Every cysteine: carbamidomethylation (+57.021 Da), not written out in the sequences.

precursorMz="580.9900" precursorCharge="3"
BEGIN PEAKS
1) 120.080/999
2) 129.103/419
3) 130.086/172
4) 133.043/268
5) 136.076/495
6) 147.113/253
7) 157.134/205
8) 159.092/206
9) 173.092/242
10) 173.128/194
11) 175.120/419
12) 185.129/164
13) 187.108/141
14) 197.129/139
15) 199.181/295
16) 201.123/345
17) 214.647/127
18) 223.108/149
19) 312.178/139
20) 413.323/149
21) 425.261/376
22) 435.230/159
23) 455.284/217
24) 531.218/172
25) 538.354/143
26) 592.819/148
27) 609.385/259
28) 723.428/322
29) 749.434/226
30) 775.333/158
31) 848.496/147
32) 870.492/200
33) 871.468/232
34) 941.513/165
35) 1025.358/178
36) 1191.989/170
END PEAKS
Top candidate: ISWKDGLAFNALIHR
Probability correct: 99%
PTMs: none | Elemental formula: C81H125N23O20 | Monoisotopic mass: 1739.9471 Da | Precursor mass error: +0.6 ppm | Intensity explained: 48% | Bond coverage: 8 of 14 | From protein: Alpha-actinin-4 (ACTN4, O43707) | Termini: one end was not made by the enzyme | Residues whose order the peaks leave open: I1-S2, W3-A8
Peak assignments:
| m/z | ion |
|---|---|
| 120.080 | immonium F |
| 157.134 | internal LA-CO |
| 159.092 | immonium W |
| 173.128 | a2 |
| 175.120 | y1 |
| 185.129 | internal LA |
| 201.123 | b2 |
| 312.178 | y2 |
| 425.261 | y3 |
| 538.354 | y4 |
| 609.385 | y5 |
| 723.428 | y6 |
| 870.492 | y7 |
| 871.468 | b8 |

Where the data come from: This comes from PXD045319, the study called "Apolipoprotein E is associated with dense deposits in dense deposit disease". Sampled organism(s): Homo sapiens. Recorded for this sample: material: laser-microdissected glomeruli (FFPE kidney biopsy). enzyme=trypsin.